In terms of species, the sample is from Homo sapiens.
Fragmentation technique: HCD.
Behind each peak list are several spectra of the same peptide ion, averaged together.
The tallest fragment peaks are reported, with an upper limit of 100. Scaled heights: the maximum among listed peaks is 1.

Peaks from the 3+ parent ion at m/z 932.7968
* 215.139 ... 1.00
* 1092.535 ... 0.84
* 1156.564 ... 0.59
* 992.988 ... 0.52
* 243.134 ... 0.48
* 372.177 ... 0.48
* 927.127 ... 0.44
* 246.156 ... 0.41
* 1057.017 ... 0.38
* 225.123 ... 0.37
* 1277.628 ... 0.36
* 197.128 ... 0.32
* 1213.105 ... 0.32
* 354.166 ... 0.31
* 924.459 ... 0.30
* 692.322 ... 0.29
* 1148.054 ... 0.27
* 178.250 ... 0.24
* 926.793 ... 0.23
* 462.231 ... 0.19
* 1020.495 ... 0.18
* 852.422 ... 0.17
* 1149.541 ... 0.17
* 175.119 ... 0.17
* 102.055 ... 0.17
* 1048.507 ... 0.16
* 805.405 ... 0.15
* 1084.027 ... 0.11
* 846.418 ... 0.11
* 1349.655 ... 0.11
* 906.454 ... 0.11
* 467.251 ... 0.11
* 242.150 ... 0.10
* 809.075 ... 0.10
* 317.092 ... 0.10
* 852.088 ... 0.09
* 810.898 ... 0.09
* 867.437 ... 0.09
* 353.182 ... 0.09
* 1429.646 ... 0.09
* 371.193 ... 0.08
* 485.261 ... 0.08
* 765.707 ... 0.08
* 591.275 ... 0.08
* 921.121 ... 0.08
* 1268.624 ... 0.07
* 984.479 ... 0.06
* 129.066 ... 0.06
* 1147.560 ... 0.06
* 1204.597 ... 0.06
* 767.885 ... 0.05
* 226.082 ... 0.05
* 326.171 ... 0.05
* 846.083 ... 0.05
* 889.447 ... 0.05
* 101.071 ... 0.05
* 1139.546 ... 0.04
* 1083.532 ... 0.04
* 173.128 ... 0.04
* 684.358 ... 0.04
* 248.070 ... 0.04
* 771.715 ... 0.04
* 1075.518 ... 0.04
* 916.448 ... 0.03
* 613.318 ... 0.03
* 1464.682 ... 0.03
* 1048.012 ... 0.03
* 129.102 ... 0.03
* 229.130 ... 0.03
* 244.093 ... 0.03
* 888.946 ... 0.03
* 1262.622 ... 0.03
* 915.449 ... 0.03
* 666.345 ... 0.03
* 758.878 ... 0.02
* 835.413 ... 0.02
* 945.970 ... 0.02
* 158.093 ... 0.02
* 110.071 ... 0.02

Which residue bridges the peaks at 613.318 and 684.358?
Between the peaks lies a gap of 71.040, matching alanine (A), for which the residue mass is 71.037.

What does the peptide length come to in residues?
Number of residues: 24.

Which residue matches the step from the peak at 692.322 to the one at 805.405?
The residue mass of leucine or isoleucine (L/I) is 113.084, which matches the gap of 113.083.

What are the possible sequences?
1) EIELQAQHNLRDSLENTLTESEAR	99%

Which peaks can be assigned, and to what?
215.139 (a2), 1092.535 (y19++), 1156.564 (y20++), 992.988 (y17++), 243.134 (b2), 372.177 (b3), 927.127 (parent-NH3+++), 246.156 (y2), 1057.017 (y18++), 225.123 (b2-H2O), 1277.628 (y22++), 1213.105 (y21++), 354.166 (b3-H2O), 924.459 (y16++), 692.322 (y6), 1148.054 (y20-NH3++), 926.793 (parent-H2O+++), 462.231 (y4), 1020.495 (y9), 852.422 (y22+++ isotope), 1149.541 (y10), 175.119 (y1), 102.055 (a1), 1048.507 (y18-NH3++), 805.405 (y7), 1084.027 (y19-NH3++), 1349.655 (y12), 906.454 (y8), 467.251 (b4-H2O), 242.150 (LQ internal), 809.075 (y21+++), 852.088 (y22+++), 810.898 (y14++), 867.437 (y15++), 353.182 (ELQ-H2O internal), 371.193 (ELQ internal), 485.261 (b4), 591.275 (y5), 1268.624 (y22-H2O++), 984.479 (y17-NH3++), 1147.560 (y20-H2O++), 1204.597 (y21-NH3++), 767.885 (b13++), 226.082 (EN-H2O internal), 889.447 (b15++ isotope), 101.071 (Imm-Q), 1083.532 (y19-H2O++), 684.358 (b6), 613.318 (b5), 1464.682 (y13), 1048.012 (y18-H2O++), 229.130 (y2-NH3), 244.093 (EN internal), 888.946 (b15++), 1262.622 (y11), 915.449 (y16-H2O++), 666.345 (b6-H2O), 758.878 (b13-H2O++), 945.970 (b16++), 158.093 (y1-NH3), 110.071 (Imm-H)